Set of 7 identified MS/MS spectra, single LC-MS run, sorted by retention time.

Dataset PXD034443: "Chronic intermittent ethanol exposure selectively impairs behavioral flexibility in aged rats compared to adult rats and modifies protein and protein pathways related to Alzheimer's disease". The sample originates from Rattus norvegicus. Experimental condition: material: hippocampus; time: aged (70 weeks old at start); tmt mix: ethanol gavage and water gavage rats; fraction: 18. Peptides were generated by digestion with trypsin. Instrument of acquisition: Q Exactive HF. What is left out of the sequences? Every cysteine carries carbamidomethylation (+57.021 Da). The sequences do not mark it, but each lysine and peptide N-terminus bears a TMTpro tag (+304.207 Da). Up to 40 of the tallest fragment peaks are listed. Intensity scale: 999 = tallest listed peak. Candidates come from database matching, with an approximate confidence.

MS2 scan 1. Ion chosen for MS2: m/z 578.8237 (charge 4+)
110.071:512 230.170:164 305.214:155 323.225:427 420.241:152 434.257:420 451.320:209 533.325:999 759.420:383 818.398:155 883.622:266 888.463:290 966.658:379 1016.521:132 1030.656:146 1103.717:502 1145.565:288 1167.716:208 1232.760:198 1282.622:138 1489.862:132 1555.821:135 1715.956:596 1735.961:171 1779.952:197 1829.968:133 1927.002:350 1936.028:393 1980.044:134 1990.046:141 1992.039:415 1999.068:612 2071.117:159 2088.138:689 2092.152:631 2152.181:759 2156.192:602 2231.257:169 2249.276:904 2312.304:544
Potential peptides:
- EVPEEQEHM[+15.9949]KK (prob. 99%)
Annotated peaks: b2 at 533.33, y9-CH4SO at 1715.96, immonium H at 110.07, y4-CH4SO at 1103.72, b1 at 434.26, b4 at 759.42, y3-CH4SO at 966.66, b5 at 888.46, b7 at 1145.57, y2 at 883.62, y1 at 451.32, y4 at 1167.72, y5-CH4SO at 1232.76, y9 at 1779.95, whole tag at 305.21, y3 at 1030.66, b8 at 1282.62, y7-CH4SO at 1489.86, b6 at 1016.52

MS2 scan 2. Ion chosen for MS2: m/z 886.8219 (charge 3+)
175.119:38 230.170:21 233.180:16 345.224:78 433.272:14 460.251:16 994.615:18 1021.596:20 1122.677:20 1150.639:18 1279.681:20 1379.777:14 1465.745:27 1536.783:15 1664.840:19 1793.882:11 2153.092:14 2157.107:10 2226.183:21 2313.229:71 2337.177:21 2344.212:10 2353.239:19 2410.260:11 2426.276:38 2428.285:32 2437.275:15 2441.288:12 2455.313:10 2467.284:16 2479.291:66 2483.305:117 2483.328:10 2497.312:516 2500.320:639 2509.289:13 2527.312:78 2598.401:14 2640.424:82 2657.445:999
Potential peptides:
- QKEQAGEEEKEDAVR (prob. 90%)
Annotated peaks: y3 at 345.22, y1 at 175.12, y10 at 1465.75, y14 at 2226.18, y8 at 1279.68, b4 at 1122.68, y6 at 1021.60, y12 at 1664.84, b3 at 994.62, y7 at 1150.64, y4 at 460.25, y11 at 1536.78, b1 at 433.27, b7 at 1379.78, y13 at 1793.88

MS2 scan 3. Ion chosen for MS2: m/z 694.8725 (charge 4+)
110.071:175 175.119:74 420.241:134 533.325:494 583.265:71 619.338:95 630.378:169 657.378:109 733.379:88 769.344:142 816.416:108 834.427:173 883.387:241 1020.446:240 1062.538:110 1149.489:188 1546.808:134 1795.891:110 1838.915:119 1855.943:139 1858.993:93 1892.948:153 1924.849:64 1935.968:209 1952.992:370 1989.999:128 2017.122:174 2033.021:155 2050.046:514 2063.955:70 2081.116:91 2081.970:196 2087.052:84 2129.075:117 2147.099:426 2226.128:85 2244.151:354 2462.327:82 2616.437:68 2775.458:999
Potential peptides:
- DLPPPPPPDRPYSVGTETRPQR (prob. 90%)
Annotated peaks: y18 at 2050.05, b2 at 533.33, y19 at 2147.10, y17 at 1952.99, y20 at 2244.15, y17-NH3 at 1935.97, b3 at 630.38, y18-NH3 at 2033.02, y16 at 1855.94, b1 at 420.24, y13 at 1546.81, y16-NH3 at 1838.92, y19-H2O at 2129.08, y5 at 657.38, y20-H2O at 2226.13, y1 at 175.12
Likely also present: ANENTVEHNWTFCR, charge 3, m/z 694.66; its peaks: y4 at 583.27, b3 at 619.34, b4 at 733.38, y5 at 769.34, b5 at 834.43, y6 at 883.39, y7 at 1020.45, b7 at 1062.54, y8 at 1149.49

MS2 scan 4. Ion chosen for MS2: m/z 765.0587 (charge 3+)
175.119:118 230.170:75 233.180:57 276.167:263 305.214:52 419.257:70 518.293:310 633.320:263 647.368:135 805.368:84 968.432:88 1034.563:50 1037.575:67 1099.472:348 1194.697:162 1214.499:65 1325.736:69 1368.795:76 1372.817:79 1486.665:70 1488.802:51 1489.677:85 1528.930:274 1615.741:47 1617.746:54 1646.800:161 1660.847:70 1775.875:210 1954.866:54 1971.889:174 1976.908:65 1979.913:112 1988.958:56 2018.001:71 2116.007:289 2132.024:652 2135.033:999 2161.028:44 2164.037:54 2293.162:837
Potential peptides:
- NLDKDMYGDDLETR (prob. 99%)
Annotated peaks: precursor at 2293.16, y9 at 1099.47, y4 at 518.29, y5 at 633.32, y2 at 276.17, b10 at 1775.88, b5 at 1194.70, y11 at 1646.80, b3 at 647.37, y1 at 175.12, y8 at 968.43, y7 at 805.37, b12 at 2018.00, b9 at 1660.85, b1 at 419.26, b6 at 1325.74, y10 at 1214.50, whole tag at 305.21, b7 at 1488.80

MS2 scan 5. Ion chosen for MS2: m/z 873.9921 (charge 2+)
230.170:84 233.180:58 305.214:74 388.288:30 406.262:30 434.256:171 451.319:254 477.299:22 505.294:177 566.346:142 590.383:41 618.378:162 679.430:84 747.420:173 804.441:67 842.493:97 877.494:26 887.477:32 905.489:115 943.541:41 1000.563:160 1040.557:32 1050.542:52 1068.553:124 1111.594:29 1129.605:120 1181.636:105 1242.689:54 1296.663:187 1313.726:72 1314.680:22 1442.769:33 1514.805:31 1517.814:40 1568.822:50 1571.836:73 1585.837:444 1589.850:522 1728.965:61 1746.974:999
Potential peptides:
- EAIEGTYIDK (prob. 99%)
Annotated peaks: precursor at 1746.97, y1 at 451.32, b9 at 1296.66, b2 at 505.29, b4 at 747.42, b1 at 434.26, b3 at 618.38, y6 at 1000.56, y2 at 566.35, b7 at 1068.55, y7 at 1129.61, b6 at 905.49, b8 at 1181.64, y4 at 842.49, y3 at 679.43, whole tag at 305.21, y9 at 1313.73, b5 at 804.44, y8 at 1242.69, b7-H2O at 1050.54, a3 at 590.38, y5 at 943.54, a7 at 1040.56, b6-H2O at 887.48, a1 at 406.26, y7-H2O at 1111.59, a6 at 877.49, a2 at 477.30

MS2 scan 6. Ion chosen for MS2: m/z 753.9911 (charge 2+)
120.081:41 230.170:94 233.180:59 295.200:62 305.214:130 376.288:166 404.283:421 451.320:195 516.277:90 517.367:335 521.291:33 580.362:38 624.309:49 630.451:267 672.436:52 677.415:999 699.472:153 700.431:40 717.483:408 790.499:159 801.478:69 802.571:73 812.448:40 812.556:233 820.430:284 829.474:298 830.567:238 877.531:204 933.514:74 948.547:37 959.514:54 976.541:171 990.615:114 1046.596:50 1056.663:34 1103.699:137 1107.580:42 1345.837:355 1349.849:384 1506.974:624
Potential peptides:
- VLLSLPEK (prob. 99%)
Annotated peaks: y3 at 677.42, precursor at 1506.97, b1 at 404.28, b4 at 717.48, b2 at 517.37, b3 at 630.45, b5 at 830.57, b5-H2O at 812.56, y5 at 877.53, y1 at 451.32, a1 at 376.29, y4 at 790.50, b4-H2O at 699.47, y7 at 1103.70, whole tag at 305.21, y6 at 990.62, a5 at 802.57, y2 at 580.36, b7 at 1056.66

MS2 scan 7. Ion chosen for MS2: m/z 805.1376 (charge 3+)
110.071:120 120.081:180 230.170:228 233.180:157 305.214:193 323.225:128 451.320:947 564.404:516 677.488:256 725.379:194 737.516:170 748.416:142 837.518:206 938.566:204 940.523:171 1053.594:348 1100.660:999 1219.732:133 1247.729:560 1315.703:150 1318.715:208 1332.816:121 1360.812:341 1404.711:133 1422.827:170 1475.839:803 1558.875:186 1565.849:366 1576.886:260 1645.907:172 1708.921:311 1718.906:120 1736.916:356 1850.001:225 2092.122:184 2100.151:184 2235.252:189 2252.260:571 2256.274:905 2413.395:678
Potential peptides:
- KFTDFIDTCLIK (prob. 99%)
Annotated peaks: b4 at 1100.66, y1 at 451.32, b7 at 1475.84, precursor at 2413.40, b5 at 1247.73, y2 at 564.40, b9 at 1736.92, y6 at 1053.59, b6 at 1360.81, a9 at 1708.92, b8 at 1576.89, y3 at 677.49, b10 at 1850.00, y4 at 837.52, y5 at 938.57, whole tag at 305.21, b8-H2O at 1558.88, immonium F at 120.08, b1 at 737.52, a5 at 1219.73, a6 at 1332.82, b9-H2O at 1718.91